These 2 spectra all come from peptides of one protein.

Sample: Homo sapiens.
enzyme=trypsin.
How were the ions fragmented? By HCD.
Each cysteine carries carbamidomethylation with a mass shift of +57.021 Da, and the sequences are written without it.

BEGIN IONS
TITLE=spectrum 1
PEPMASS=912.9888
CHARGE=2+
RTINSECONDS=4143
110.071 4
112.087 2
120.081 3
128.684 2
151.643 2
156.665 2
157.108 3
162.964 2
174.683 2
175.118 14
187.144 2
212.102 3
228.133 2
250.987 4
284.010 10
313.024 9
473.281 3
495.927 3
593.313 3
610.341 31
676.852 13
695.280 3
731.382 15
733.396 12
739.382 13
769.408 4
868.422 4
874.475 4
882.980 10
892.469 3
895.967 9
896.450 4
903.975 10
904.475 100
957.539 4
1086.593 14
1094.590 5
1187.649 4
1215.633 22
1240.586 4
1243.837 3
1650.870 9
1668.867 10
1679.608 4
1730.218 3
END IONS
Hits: {"RNLFAEIIEEHLANR": 0.99}
Peak labels: 110.071: immonium H | 112.087: immonium R-NH3 | 120.081: immonium F | 157.108: y1-H2O | 175.118: y1 | 228.133: internal-NL | 473.281: y4 | 593.313: y5-NH3 | 610.341: y5 | 676.852: b11(2+) | 731.382: b6 | 733.396: b12(2+) | 739.382: y6 | 769.408: y13-NH3(2+) | 868.422: y7 | 903.975: precursor-H2O(2+) | 904.475: precursor-NH3(2+) | 957.539: b8 | 1086.593: b9 | 1094.590: y9 | 1215.633: b10 | 1650.870: b14 | 1668.867: y14

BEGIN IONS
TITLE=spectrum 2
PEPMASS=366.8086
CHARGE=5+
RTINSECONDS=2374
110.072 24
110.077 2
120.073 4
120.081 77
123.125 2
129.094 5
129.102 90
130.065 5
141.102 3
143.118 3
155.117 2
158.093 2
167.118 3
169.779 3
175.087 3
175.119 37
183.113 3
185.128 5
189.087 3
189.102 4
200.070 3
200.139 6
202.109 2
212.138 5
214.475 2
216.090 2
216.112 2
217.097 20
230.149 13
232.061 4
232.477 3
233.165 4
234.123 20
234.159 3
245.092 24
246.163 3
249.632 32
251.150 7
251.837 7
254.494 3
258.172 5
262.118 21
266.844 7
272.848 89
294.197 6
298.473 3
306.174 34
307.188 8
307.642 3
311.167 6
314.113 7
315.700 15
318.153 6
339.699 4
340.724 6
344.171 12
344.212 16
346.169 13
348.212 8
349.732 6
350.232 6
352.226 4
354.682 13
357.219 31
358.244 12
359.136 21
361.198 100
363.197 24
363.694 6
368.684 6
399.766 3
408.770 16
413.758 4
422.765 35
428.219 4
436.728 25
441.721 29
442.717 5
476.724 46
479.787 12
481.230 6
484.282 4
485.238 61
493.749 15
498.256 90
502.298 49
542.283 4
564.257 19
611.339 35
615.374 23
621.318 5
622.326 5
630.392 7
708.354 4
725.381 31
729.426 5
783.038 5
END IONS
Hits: {"TKKKSTGLNFNLHWR": 0.98}
Peak labels: 110.072: immonium H | 120.081: immonium F | 158.093: y1-NH3 | 175.119: y1 | 189.087: internal-ST | 212.138: b2-H2O | 230.149: b2 | 234.123: internal-NF-CO | 249.632: y3(2+) | 251.150: internal-LH | 262.118: internal-NF | 306.174: y4(2+) | 344.171: y2-NH3 | 354.682: y5-NH3(2+) | 357.219: b7-H2O(2+) | 358.244: b3 | 361.198: y2 | 363.197: y5(2+) | 413.758: b8-H2O(2+) | 422.765: b8(2+) | 428.219: y6-NH3(2+) | 436.728: y6(2+) | 479.787: b9(2+) | 481.230: y3-NH3 | 485.238: y7-NH3(2+) | 493.749: y7(2+) | 498.256: y3 | 611.339: y4 | 708.354: y5-NH3 | 725.381: y5

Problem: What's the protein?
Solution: Histone PARylation factor 1 (HPF1, Q9NWY4).

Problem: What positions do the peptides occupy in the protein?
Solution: TKKKSTGLNFNLHWR (93-107), RNLFAEIIEEHLANR (322-336).

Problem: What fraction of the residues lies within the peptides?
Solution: In residues: 30 of 346, or 9%.